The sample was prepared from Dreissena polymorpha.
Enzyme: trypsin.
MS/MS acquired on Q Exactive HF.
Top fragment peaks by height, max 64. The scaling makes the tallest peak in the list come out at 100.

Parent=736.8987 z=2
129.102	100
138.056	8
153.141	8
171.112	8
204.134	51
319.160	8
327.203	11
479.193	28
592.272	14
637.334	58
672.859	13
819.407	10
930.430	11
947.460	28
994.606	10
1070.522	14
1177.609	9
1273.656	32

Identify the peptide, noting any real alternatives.
  KAPTKQNLLC(cam)N(deam)GK	99%

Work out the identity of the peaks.
ion	m/z
y1-H2O	129.102
y11++	637.334
y2	204.134
y11	1273.656
y8	947.460
y4	479.193
y5	592.272
y12++	672.859
internal-PTK	327.203
y8-NH3	930.430
y7	819.407
b9	994.606
y3	319.160

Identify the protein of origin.
VWFA domain-containing protein (DPMN_096816, A0A9D4R4U5), residues 250 to 262 (other genes whose proteins hold it: 1).

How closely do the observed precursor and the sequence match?
Computed m/z 736.8981, giving +0.8 ppm error.

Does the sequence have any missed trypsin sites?
2 skipped, after K1 and K5.

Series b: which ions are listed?
b9.